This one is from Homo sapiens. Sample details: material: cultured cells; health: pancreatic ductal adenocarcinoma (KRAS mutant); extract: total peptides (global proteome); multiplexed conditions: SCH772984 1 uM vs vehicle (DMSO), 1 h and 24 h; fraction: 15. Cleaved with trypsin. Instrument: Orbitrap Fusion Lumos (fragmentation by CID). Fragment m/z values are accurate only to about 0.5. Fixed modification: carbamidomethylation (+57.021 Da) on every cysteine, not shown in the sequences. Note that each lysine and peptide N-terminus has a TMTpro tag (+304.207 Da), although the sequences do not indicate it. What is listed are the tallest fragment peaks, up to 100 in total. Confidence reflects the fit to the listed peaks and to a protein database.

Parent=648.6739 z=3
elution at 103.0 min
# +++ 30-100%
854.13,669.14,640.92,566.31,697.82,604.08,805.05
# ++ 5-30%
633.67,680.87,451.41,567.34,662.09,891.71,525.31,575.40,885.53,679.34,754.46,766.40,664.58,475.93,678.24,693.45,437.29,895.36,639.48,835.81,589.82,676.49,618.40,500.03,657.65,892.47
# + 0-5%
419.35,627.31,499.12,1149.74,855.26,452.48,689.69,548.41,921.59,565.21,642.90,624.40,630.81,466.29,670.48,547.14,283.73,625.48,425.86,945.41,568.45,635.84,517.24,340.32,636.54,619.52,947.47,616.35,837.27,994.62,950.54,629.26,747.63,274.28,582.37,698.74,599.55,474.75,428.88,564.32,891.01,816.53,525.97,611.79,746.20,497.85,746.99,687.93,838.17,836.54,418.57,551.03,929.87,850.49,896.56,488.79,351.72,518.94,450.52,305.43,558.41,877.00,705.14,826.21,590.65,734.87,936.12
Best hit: DSQMALVESLEYVR (prob. 0.90)
Mods: only the fixed ones; Elemental formula: C78[13C]7H139N19[15N]2O28S; Explained intensity: 24%; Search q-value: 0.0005; Taxon: Homo sapiens; Measured neutral mass: 1943.000 Da; Order not shown by the fragments: D1-L6, E8-S9, Y12-V13
What each peak is:
- y_3, 437.29
- b_6(2+), 475.93
- b_7(2+), 525.31
- y_4, 566.31
- y_4+i, 567.34
- b_3-17, 618.40
- b_3-17+i, 619.52
- b_9(2+), 633.67
- y_5, 679.34
- b_10-18(2+), 680.87
- y_6 or b_4, 766.40
- b_13(2+), 885.53
- y_7, 895.36
- b_6, 950.54
- y_8, 994.62